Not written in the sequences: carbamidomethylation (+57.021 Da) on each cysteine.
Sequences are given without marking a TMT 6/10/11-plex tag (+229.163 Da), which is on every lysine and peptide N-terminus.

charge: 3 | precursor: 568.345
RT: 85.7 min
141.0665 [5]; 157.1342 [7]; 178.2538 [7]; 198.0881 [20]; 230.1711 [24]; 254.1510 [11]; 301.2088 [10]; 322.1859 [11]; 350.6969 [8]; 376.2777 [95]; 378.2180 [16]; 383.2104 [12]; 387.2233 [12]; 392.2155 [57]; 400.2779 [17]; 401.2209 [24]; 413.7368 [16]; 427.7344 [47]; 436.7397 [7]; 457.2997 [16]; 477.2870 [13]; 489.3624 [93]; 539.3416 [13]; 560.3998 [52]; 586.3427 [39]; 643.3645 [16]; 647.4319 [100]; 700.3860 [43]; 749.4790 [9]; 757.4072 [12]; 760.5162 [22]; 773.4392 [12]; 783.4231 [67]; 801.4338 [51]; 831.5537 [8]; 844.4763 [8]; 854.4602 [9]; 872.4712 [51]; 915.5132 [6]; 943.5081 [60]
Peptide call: AVGEGGTAALSAIK
Match confidence: almost certain, 99%
Modifications: only the fixed ones; Chemical formula: C69[13C]8H133N17[15N]2O23; Share of listed intensity explained: 72%; From protein: Thioredoxin-disulfide reductase (Dhaf_2475, B8FU89); Order taken from the database: none
Peak annotations: 647.43 = y4, 376.28 = y1, 489.36 = y2, 783.42 = b7-H2O, 943.51 = b9, 560.40 = y3, 801.43 = b7, 872.47 = b8, 700.39 = b6, 586.34 = b4, 230.17 = tag ion, 760.52 = y5, 400.28 = b2, 457.30 = b3, 643.36 = b5, 773.44 = a7, 301.21 = b1, 854.46 = b8-H2O, 831.55 = y6, 844.48 = a8, 915.51 = a9

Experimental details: The specimen is from Desulfitobacterium hafniense DCB-2. Conditions of this sample: strain: DCB-2; material: cells; extract: OFF-Gel peptide fraction; fraction: 04. The peptides result from digestion with trypsin. How were the spectra acquired? On Orbitrap Fusion Lumos, using HCD.